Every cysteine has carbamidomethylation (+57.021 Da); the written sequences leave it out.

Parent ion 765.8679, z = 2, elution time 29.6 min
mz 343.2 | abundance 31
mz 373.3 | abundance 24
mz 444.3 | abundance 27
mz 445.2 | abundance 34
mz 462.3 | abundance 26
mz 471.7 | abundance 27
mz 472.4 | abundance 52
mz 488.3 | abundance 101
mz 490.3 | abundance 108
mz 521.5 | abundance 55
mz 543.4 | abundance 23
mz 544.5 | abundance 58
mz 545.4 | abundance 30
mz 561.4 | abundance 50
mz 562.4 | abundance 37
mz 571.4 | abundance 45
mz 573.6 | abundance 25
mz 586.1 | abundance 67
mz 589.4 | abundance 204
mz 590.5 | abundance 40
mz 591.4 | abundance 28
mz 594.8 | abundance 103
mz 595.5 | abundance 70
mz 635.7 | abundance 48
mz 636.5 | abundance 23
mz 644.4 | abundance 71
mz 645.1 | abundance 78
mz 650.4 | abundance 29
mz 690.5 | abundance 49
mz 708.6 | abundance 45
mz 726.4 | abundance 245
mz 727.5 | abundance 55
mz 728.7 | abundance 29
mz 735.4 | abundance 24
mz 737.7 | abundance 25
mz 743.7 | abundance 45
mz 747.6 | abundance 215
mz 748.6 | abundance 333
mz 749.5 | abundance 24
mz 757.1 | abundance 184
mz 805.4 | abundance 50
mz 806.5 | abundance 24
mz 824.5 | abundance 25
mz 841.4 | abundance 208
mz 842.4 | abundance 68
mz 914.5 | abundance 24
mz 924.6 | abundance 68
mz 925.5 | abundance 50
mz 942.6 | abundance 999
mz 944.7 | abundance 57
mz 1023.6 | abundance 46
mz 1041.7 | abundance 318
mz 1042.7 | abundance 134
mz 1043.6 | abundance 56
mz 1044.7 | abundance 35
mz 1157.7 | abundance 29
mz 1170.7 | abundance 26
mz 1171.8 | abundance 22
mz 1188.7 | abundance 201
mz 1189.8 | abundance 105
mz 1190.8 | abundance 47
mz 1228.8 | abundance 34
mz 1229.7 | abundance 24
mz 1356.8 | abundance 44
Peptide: GGEVFVTDHTNAQR, 99%
Modifications: none
Mass error: -0.7 ppm
Cleavages seen: 9 of 13
Protein: Glycerol kinase (glpK, Q6MTY7)
Observed mass: 1529.721 Da
Termini: one end was not made by the enzyme
Ion assignments: b4 at 343.2, a5 at 462.3, y4 at 488.3, b5 at 490.3, a6 at 561.4, y5 or b6 at 589.4, y10++ at 594.8, b7 at 690.5, y6 at 726.4, y6 13C at 727.5, precursor-H2O++ at 757.1, b8 at 805.4, b8 13C at 806.5, y7-NH3 at 824.5, y7 at 841.4, y7 13C at 842.4, a9 at 914.5, y8 at 942.6, y9-H2O at 1023.6, y9 at 1041.7, y9 13C at 1042.7, b11 at 1157.7, y10-H2O at 1170.7, y10-H2O 13C at 1171.8, y10 at 1188.7, y10 13C at 1189.8, b12 at 1228.8, b12 13C at 1229.7, b13 at 1356.8

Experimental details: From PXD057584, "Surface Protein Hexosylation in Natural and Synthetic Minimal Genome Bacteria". The study covers Mycoplasmoides genitalium G37 and Mycoplasma mycoides subsp. capri str. GM12. Conditions of this sample: strain: JCVI-Syn3A; material: membrane-enriched cell fraction; genotype: synthetic minimal genome; medium: SP4 medium with 3 mg/mL maltose; time: stationary phase; extract: trypsin/Lys-C digest, C18 cleanup. The peptides come from proteins digested with trypsin. Instrument | LTQ Orbitrap Velos Pro. Expect fragment mass errors of up to 0.5 m/z.